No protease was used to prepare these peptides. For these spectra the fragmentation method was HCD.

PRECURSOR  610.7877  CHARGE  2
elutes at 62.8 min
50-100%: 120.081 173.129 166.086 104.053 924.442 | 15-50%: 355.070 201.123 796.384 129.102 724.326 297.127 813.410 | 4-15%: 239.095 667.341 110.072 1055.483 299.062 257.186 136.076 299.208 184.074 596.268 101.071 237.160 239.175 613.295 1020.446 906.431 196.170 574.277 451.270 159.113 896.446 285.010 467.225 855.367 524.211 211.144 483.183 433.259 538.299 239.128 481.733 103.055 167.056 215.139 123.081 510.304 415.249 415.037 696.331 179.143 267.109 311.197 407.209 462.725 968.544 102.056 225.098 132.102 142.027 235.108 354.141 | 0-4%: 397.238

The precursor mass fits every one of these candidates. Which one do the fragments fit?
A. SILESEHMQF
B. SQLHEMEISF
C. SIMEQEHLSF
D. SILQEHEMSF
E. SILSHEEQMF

SILSHEEQMF, listed as E.

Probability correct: 0.99
Identified fragments: {"Imm-Q": 101.071, "Imm-E": 102.056, "Imm-M": 104.053, "Imm-H": 110.072, "Imm-F": 120.081, "y1": 166.086, "a2": 173.129, "b2": 201.123, "internal-SH": 225.098, "internal-HE": 267.109, "y2": 297.127, "internal-SHE": 354.141, "internal-ILSH": 451.270, "b8^2": 462.725, "internal-LSHE": 467.225, "internal-SHEE": 483.183, "a5": 510.304, "internal-HEEQ": 524.211, "b5": 538.299, "b6": 667.341, "b7": 796.384, "a8": 896.446, "b8-H2O": 906.431, "b8": 924.442, "y8": 1020.446, "b9": 1055.483}